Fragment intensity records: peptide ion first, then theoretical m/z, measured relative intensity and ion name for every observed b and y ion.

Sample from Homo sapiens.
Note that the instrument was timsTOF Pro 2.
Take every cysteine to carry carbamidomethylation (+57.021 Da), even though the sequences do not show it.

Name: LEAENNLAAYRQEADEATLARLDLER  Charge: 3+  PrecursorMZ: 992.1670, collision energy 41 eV
> 417.246 13 "y3";
> 443.214 62 "b4";
> 532.273 53 "y4";
> 543.817 87 "y9^2+";
> 557.257 68 "b5";
> 643.857 77 "y11^2+";
> 671.299 54 "b6";
> 687.344 37 "b12^2+";
> 736.889 11 "y13^2+";
> 751.865 57 "b13^2+";
> 855.421 24 "b8";
> 1089.521 49 "b10";
> 1279.628 100 "b23^2+";
> 1400.691 50 "b25^2+";
> 1401.733 42 "y12"

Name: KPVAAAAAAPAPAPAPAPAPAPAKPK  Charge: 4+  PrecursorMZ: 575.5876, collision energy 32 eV
> 244.166 33 "y2";
> 354.724 39 "y7^2+";
> 372.261 26 "y3";
> 390.242 28 "y8^2+";
> 396.261 28 "b4";
> 438.769 46 "y9^2+";
> 467.298 22 "b5";
> 474.287 32 "y10^2+";
> 522.814 70 "y11^2+";
> 538.335 40 "b6";
> 540.350 31 "y5";
> 558.332 43 "y12^2+";
> 592.843 36 "b14^2+";
> 606.859 49 "y13^2+";
> 609.372 44 "b7";
> 611.388 23 "y6";
> 680.409 25 "b8";
> 690.904 54 "y15^2+";
> 708.440 90 "y7";
> 726.422 27 "y16^2+";
> 751.446 100 "b9";
> 774.948 37 "y17^2+";
> 779.477 20 "y8";
> 876.530 17 "y9";
> 919.536 46 "b11";
> 947.567 19 "y10";
> 1016.589 12 "b12";
> 1044.620 31 "y11";
> 1087.626 12 "b13";
> 1115.657 5 "y12";
> 1212.710 12 "y13";
> 1283.747 4 "y14"

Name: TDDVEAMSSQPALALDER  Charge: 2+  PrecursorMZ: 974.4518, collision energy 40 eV
> 304.162 17 "y2";
> 332.109 20 "b3";
> 419.188 13 "y3";
> 431.177 13 "b4";
> 532.273 20 "y4";
> 560.220 34 "b5";
> 603.310 37 "y5";
> 631.257 63 "b6";
> 716.394 16 "y6";
> 762.297 45 "b7";
> 787.431 9 "y7";
> 849.329 33 "b8";
> 884.484 100 "y8";
> 936.362 17 "b9";
> 1012.542 15 "y9";
> 1064.420 24 "b10";
> 1099.574 33 "y10";
> 1161.473 12 "b11";
> 1186.606 33 "y11";
> 1232.510 2 "b12";
> 1317.647 28 "y12";
> 1345.594 11 "b13";
> 1388.684 6 "y13";
> 1416.631 2 "b14";
> 1517.726 9 "y14";
> 1529.715 4 "b15"

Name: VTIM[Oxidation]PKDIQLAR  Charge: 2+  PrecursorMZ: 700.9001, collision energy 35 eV
> 201.123 51 "b2";
> 314.207 54 "b3";
> 461.243 69 "b4";
> 487.299 45 "y4";
> 600.383 43 "y5";
> 715.410 80 "y6";
> 801.417 41 "b7";
> 843.505 52 "y7";
> 940.557 100 "y8";
> 1087.593 19 "y9"

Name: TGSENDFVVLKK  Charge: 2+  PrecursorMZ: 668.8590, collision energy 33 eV
> 275.208 22 "y2";
> 375.151 44 "b4";
> 388.292 22 "y3";
> 487.360 28 "y4";
> 489.194 59 "b5";
> 586.429 27 "y5";
> 604.221 64 "b6";
> 733.497 50 "y6";
> 751.289 53 "b7";
> 848.524 44 "y7";
> 850.358 33 "b8";
> 949.426 26 "b9";
> 962.567 100 "y8";
> 1062.510 18 "b10";
> 1091.609 33 "y9";
> 1178.642 50 "y10";
> 1190.605 30 "b11";
> 1235.663 28 "y11"

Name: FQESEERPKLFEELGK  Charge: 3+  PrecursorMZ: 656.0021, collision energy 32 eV
> 276.134 66 "b2";
> 317.218 30 "y3";
> 405.177 39 "b3";
> 446.261 28 "y4";
> 575.304 28 "y5";
> 608.856 46 "y10^2+";
> 621.251 24 "b5";
> 673.377 55 "y11^2+";
> 722.372 19 "y6";
> 737.899 44 "y12^2+";
> 750.294 69 "b6";
> 781.415 62 "y13^2+";
> 835.456 21 "y7";
> 845.936 100 "y14^2+";
> 881.936 33 "b14^2+";
> 909.965 30 "y15^2+";
> 910.447 7 "b15^2+";
> 1003.448 23 "b8"

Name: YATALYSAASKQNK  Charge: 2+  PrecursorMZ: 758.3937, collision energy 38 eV
> 336.155 65 "b3";
> 520.277 82 "b5";
> 604.341 100 "y5";
> 675.378 39 "y6";
> 746.416 82 "y7";
> 833.448 24 "y8";
> 996.511 40 "y9";
> 1109.595 58 "y10";
> 1281.680 24 "y12"

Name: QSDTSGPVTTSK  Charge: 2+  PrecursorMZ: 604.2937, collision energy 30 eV
> 234.145 44 "y2";
> 331.125 27 "b3";
> 335.193 33 "y3";
> 432.173 32 "b4";
> 436.240 41 "y4";
> 519.205 35 "b5";
> 632.361 93 "y6";
> 689.383 68 "y7";
> 772.347 13 "b8";
> 776.415 100 "y8";
> 877.463 26 "y9";
> 974.443 20 "b10";
> 992.490 26 "y10";
> 1079.521 23 "y11"

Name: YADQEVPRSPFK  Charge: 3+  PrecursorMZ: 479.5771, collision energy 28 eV
> 235.108 19 "b2";
> 294.181 19 "y2";
> 350.135 4 "b3";
> 366.214 38 "y6^2+";
> 391.234 8 "y3";
> 415.748 31 "y7^2+";
> 478.266 4 "y4";
> 480.269 40 "y8^2+";
> 523.749 28 "b9^2+";
> 544.298 26 "y9^2+";
> 601.812 27 "y10^2+";
> 634.367 19 "y5";
> 637.330 59 "y11^2+";
> 731.420 100 "y6";
> 830.488 43 "y7";
> 959.531 47 "y8";
> 1087.589 11 "y9"

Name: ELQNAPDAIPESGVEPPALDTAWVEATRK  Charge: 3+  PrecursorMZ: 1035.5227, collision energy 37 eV
> 556.273 63 "b5";
> 588.804 64 "y10^2+";
> 768.352 57 "b7";
> 777.917 44 "y14^2+";
> 842.439 59 "y15^2+";
> 952.473 40 "b9";
> 964.000 34 "y18^2+";
> 1077.047 100 "y20^2+";
> 1133.589 56 "y21^2+";
> 1178.569 21 "b11";
> 1226.621 24 "y23^2+";
> 1275.148 42 "y24^2+";
> 1310.666 41 "y25^2+";
> 1367.688 20 "y26^2+"

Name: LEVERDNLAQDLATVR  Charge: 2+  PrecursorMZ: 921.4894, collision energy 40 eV
> 375.235 14 "y3";
> 446.272 15 "y4";
> 471.245 14 "b4";
> 559.356 100 "y5";
> 627.346 15 "b5";
> 674.383 18 "y6";
> 742.373 19 "b6";
> 802.442 7 "y7";
> 856.416 12 "b7";
> 873.479 16 "y8";
> 969.500 25 "b8";
> 986.563 8 "y9";
> 1040.537 9 "b9";
> 1100.606 20 "y10";
> 1215.633 6 "y11";
> 1283.623 41 "b11";
> 1396.707 15 "b12";
> 1467.744 11 "b13";
> 1667.860 3 "b15"